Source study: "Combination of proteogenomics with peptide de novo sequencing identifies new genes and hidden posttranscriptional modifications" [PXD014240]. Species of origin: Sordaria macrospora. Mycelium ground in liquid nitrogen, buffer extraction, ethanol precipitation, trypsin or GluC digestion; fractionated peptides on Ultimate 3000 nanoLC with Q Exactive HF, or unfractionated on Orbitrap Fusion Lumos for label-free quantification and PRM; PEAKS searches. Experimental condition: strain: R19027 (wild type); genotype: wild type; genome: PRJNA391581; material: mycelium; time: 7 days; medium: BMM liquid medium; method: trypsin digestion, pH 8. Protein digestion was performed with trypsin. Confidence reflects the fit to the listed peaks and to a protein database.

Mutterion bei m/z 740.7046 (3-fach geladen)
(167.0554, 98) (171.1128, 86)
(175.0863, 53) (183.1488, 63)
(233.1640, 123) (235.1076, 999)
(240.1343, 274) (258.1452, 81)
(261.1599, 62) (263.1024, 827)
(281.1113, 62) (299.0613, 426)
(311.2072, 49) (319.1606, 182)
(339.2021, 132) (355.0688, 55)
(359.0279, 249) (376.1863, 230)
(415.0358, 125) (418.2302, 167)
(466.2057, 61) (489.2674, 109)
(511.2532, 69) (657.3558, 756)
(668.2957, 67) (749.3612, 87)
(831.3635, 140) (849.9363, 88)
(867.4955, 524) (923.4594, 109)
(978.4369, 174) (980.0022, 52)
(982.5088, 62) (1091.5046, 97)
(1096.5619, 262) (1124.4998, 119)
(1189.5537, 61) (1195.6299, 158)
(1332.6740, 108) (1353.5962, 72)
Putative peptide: DFLFYTTHVNDPLPAAVGDK 99%
PTMs: none
Molecular formula: C103H150N24O31
Calculated mass: 2219.0899 Da
Mass error: +0.9 ppm
Assignments: 171.11: int(AV) | 233.16: int(FL-CO) | 235.11: a2 | 240.13: int(PAA) | 261.16: int(FL) | 263.10: b2 | 319.16: y3 | 339.20: int(PAAV) | 376.19: b3 | 418.23: y4 | 466.21: int(HVND) | 489.27: y5 | 511.25: int(PAAVGD) | 657.36: y7 | 668.30: b5-H2O | 867.50: y9 | 982.51: y10 | 1096.56: y11 | 1195.63: y12 | 1332.67: y13 | 1353.60: b11